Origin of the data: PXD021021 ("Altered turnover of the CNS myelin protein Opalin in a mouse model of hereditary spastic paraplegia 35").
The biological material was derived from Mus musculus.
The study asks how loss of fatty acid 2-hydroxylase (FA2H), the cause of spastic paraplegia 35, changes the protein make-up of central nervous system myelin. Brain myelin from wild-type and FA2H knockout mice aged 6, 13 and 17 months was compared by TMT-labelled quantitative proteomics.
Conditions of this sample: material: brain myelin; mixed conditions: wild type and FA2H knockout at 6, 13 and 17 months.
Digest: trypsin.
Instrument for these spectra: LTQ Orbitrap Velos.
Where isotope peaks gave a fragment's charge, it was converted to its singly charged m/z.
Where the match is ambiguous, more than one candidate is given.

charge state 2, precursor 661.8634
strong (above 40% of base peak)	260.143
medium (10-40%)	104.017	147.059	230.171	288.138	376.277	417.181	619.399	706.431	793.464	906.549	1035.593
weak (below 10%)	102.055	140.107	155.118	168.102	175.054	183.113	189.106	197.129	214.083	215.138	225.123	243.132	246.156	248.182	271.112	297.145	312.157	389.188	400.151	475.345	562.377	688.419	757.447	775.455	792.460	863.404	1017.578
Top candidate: C(+71.04)IELSSGSVK(+229.16) (prob. 0.99)
Modified residues: propionamide on C1 and a TMT 6/10/11-plex tag on K10
Elemental formula: C53[13C]4H100N13[15N]O19S
Precursor error: +0.6 ppm
Matched intensity: 80%
Backbone bonds with an ion: 8 of 9
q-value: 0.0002
Neutral mass: 1321.712 Da
Annotation:
mz,ion
102.055,immonium E
147.059,a1
230.171,cleaved tag
260.143,a2
288.138,b2
376.277,y1
389.188,a3
417.181,b3
475.345,y2
562.377,y3
619.399,y4
688.419,y5-H2O
706.431,y5
775.455,y6-H2O
793.464,y6
906.549,y7
1017.578,y8-H2O
1035.593,y8